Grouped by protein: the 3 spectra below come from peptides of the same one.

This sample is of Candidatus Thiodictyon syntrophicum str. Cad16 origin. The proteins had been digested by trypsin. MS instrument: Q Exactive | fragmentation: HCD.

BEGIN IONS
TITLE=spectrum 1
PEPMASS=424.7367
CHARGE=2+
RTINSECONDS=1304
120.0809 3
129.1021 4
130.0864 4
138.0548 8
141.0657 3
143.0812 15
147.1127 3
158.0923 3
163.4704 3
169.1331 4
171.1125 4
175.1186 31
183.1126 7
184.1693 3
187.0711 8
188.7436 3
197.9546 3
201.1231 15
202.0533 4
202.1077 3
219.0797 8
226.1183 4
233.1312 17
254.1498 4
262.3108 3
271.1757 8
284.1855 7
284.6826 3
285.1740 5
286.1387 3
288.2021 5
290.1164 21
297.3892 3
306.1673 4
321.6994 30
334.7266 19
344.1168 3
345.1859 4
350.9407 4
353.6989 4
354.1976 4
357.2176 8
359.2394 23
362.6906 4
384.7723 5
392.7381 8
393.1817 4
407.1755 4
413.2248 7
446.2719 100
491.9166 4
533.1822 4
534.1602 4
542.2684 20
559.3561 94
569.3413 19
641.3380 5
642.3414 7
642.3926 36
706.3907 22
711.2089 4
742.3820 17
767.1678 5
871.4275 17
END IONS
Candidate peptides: {"AAM[+15.9949]ISAIR": "99%"}
Peak annotations: {"b2": 143.0812, "y1-NH3": 158.0923, "y1": 175.1186, "int. IS-H2O": 183.1126, "int. IS": 201.1231, "int. AM[+15.9949]": 219.0797, "b3-CH4SO": 226.1183, "y2-NH3": 271.1757, "y2": 288.2021, "b3": 290.1164, "y6-CH4SO(2+)": 321.6994, "y6-NH3(2+)": 345.1859, "y6(2+)": 353.6989, "y3": 359.2394, "precursor-CH4SO(2+)": 392.7381, "y4": 446.2719, "y5": 559.3561, "y6-CH4SO": 642.3926, "y6": 706.3907}

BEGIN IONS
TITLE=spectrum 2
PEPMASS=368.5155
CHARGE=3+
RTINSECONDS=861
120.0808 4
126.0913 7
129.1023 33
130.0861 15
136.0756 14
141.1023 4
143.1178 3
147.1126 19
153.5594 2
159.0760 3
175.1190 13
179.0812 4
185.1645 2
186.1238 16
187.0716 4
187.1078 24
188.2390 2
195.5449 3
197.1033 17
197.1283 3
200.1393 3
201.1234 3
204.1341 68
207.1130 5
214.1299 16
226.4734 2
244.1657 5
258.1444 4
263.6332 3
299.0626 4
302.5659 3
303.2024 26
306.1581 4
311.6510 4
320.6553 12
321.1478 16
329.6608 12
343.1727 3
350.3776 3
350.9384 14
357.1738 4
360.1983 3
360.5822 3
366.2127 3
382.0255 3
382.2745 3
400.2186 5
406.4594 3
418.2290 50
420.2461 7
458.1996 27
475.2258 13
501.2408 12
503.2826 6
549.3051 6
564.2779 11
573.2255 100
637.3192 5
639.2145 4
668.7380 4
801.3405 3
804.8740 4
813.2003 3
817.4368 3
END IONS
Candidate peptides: {"GREDDLDVGK": "99%"}
Peak annotations: {"y1-H2O": 129.1023, "y1-NH3": 130.0861, "y1": 147.1126, "y2-H2O": 186.1238, "y2-NH3": 187.1078, "b2-NH3": 197.1033, "y2": 204.1341, "b2": 214.1299, "y3": 303.2024, "b3": 343.1727, "y4-H2O": 400.2186, "y4": 418.2290, "b4": 458.1996, "b5": 573.2255, "b7": 801.3405}

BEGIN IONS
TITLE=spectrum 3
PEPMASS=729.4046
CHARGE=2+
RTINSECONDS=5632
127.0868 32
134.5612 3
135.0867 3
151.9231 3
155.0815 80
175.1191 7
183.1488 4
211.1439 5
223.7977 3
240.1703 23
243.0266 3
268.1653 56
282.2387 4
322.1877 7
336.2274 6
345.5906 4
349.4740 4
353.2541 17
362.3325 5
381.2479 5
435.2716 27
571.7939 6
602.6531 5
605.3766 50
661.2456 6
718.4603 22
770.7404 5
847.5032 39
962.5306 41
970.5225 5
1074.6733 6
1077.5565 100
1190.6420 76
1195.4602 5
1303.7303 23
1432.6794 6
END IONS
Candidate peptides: {"GPLLDDEIGILFR": "99%"}
Peak annotations: {"a2": 127.0868, "b2": 155.0815, "y1": 175.1191, "int. PL-CO": 183.1488, "int. PL": 211.1439, "a3": 240.1703, "b3": 268.1653, "y2": 322.1877, "a4": 353.2541, "b4": 381.2479, "y3": 435.2716, "y5": 605.3766, "y6": 718.4603, "y7": 847.5032, "y8": 962.5306, "y9": 1077.5565, "y10": 1190.6420, "y11": 1303.7303}

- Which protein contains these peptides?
  Peptidase C14 (THSYN_00750, A0A2K8U2I8).

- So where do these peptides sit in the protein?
  AAMISAIR (52-59), GPLLDDEIGILFR (106-118), GREDDLDVGK (141-150).

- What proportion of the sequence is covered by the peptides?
  Covered: 31 of 263 residues = 12%.